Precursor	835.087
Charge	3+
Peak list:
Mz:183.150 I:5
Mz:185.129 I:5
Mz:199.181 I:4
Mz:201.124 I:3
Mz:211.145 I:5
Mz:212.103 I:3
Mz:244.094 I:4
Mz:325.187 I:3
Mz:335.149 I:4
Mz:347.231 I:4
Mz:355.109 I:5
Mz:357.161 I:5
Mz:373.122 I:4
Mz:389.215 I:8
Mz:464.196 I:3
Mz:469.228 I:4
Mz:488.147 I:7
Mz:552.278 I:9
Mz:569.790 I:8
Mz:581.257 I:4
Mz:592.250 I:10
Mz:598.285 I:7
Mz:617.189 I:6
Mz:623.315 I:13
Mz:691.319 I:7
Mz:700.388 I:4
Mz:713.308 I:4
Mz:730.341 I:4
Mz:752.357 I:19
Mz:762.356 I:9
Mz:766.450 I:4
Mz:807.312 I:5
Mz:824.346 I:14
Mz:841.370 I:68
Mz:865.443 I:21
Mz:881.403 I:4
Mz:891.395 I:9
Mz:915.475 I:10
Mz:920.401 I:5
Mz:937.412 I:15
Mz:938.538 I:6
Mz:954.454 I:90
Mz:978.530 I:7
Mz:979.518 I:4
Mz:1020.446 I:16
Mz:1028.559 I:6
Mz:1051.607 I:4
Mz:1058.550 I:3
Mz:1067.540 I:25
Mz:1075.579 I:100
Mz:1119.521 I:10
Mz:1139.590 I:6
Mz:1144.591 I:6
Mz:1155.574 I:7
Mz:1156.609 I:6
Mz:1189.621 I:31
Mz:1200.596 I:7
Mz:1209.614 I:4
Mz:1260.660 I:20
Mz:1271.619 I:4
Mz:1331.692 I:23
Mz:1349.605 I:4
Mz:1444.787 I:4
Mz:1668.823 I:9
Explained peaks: y4 at 389.215; y5 +Y at 552.278; y6 +A at 623.315; y7 +E at 752.357; y8 +L at 865.443; y9 +L at 978.530; y10 +P at 1075.579; y11 +N at 1189.621; y12 +A at 1260.660; y13 +A at 1331.692; y14 +I at 1444.787; y2-NH3 at 201.124; y10-NH3 at 1058.550; internal NPL at 325.187
Candidates:
#1 [+57.0215]-MQGSLEDQIIAANPLLEAYGNAK: 60%
#2 M[+57.0215]QGSLEDQIIAANPLLEAYGNAK: 10%
The site of the modification is ambiguous.

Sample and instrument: Species of origin: Danio rerio. Experimental condition: material: regenerating mandible tissue. Protease used: trypsin. Measurements were performed with Q Exactive HF as the instrument. The peak lists were processed by MaxQuant, which moves fragments of known charge to their 1+ m/z.